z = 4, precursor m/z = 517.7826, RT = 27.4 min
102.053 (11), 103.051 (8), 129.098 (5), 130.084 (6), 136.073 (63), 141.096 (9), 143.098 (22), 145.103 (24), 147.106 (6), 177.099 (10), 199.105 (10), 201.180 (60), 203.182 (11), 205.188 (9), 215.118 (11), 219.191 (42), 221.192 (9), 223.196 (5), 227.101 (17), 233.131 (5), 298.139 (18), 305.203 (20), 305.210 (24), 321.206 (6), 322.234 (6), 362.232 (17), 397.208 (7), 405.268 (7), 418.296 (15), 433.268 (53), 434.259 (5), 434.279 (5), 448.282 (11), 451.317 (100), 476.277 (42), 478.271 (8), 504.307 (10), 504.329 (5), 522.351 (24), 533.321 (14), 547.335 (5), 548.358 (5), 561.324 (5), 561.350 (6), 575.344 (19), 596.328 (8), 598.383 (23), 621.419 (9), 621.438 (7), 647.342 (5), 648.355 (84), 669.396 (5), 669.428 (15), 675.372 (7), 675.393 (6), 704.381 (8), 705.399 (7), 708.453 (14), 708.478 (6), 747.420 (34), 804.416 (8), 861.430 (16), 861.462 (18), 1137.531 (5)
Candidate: (+304.21)-QAGNEGFEYVAFK(+304.21), 0.99
Molecular formula: C81[13C]14H142N22[15N]2O27
Mass error: +6.1 ppm
Share of listed intensity explained: 25%
Backbone bonds with an ion: 10 of 12
Measured neutral mass: 2067.101 Da
Interpreted peaks:
| m/z | ion |
|---|---|
| 305.210 | cleaved tag |
| 433.268 | b(1) |
| 451.317 | y(1) |
| 504.307 | b(2) |
| 561.324 | b(3) |
| 598.383 | y(2) |
| 669.428 | y(3) |
| 675.372 | b(4) |
| 804.416 | b(5) |
| 861.430 | b(6) |
| 1137.531 | b(8) |

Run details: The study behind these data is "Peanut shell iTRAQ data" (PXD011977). The sample material stems from Arachis hypogaea. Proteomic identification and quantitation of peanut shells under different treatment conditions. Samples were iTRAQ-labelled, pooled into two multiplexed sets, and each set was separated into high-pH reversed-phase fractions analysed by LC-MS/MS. Experimental condition: run type: fraction series; material: shell; extract: high-pH reversed-phase peptide fraction; itraq channels: mixed treatment conditions. The proteins were cleaved with trypsin. Analysis was carried out on TripleTOF 5600.